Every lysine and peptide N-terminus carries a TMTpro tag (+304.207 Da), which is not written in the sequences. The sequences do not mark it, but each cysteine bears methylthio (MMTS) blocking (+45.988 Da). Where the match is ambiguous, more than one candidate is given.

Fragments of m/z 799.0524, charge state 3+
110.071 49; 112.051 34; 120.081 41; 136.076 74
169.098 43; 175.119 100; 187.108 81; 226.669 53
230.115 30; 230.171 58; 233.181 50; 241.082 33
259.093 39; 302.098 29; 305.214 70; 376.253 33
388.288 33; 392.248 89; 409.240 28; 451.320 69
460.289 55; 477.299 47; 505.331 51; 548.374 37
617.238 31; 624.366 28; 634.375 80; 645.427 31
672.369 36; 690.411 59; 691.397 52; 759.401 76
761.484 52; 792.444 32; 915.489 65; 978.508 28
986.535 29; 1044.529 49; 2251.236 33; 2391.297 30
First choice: SIEGTADDEEEGVSPDTAIR
Conf.: very strong
Other candidates: none
PTMs: only the fixed ones
Molecular formula: C92[13C]7H160N24[15N]2O42
Mass error: -0.2 ppm
Backbone bonds with an ion: 12 of 19
Source protein: Sister chromatid cohesion protein PDS5 homolog A (PDS5A, Q29RF7)
Position in protein: 638-657
Organism: Homo sapiens
Observed mass: 2394.135 Da
Residues the ladder does not order: A6-D7, D8-E10, G12-V13, P15-D16, T17-I19
Ions assigned: y1 (175.119), int. GTA (230.115), int. ADD (302.098), cleaved tag (305.214), b1 (392.248), y4 (460.289), b2 (505.331), b3 (634.375), y6 (672.369), b4 (691.397), y7 (759.401), b5 (792.444), y9 (915.489), b7 (978.508), y10 (1044.529)

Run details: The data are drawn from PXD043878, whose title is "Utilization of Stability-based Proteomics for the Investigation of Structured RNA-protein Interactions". Derived from Homo sapiens. Conditions of this sample: strain: LNCaP; material: nuclear lysate. Digestion of the proteins employed trypsin. Spectra were recorded on Orbitrap Exploris 480 using HCD fragmentation.